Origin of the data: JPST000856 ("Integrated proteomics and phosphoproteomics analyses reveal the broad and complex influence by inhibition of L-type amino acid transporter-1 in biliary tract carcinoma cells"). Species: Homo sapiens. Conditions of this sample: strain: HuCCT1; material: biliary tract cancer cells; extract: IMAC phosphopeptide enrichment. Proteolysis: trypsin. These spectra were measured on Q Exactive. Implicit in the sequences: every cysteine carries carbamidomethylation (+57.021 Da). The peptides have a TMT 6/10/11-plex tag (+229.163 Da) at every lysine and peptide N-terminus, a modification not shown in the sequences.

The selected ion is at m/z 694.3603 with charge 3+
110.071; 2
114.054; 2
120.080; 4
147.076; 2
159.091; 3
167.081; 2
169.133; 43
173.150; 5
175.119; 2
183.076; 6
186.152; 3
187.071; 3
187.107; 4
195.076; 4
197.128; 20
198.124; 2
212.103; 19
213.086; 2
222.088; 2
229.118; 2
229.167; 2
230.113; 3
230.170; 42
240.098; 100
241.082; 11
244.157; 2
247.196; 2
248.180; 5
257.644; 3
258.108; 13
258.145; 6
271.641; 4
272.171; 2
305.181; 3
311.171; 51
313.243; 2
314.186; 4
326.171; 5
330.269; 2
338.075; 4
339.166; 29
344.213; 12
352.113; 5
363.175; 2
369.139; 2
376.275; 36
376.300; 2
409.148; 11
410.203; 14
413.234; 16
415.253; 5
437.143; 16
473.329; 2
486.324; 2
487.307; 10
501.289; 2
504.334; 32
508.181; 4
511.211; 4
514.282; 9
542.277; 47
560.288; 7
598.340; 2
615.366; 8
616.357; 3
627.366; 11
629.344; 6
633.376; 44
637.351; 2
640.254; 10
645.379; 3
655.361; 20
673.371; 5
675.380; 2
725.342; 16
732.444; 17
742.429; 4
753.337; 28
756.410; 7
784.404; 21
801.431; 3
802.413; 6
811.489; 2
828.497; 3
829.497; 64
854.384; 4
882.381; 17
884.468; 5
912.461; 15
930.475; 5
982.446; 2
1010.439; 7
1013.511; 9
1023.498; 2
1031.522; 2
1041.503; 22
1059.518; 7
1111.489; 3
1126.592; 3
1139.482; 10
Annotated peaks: internal EQ-H2O = 240.098, y5+ = 829.497, b3-H3PO4+ = 542.277, y3+ = 633.376, internal PV-CO = 169.133, intact tag = 230.170, y1+ = 376.275, y2+ = 504.334, b4+ = 753.337, b7-H3PO4+ = 1041.503, b5-H3PO4+ = 784.404, b4-H3PO4+ = 655.361, internal PV = 197.128, y4+ = 732.444, b5+ = 882.381, b2-H3PO4+ = 413.234, a4+ = 725.342, b6-H3PO4+ = 912.461, internal EQ = 258.108, b1+ = 344.213, b3+ = 640.254, b7+ = 1139.482, y2-NH3+ = 487.307, y3-H2O+ = 615.366, b6+ = 1010.439, y5++ = 415.253, internal PVE = 326.171, a5+ = 854.384, b2+ = 511.211, a7+ = 1111.489, internal EQ-CO = 230.113, y2-H2O+ = 486.324, a6+ = 982.446, internal VE = 229.118, y5-H2O+ = 811.489, y2-NH3++ = 244.157
Possible identities:
  NS(+79.97)EIEQEIPVEQK 99%
Error: +4.6 ppm | Protein match: Nucleolar RNA helicase 2 (DDX21, Q9NR30) | Species: Homo sapiens | Observed mass: 2080.059 Da | Stretches of unproven order: none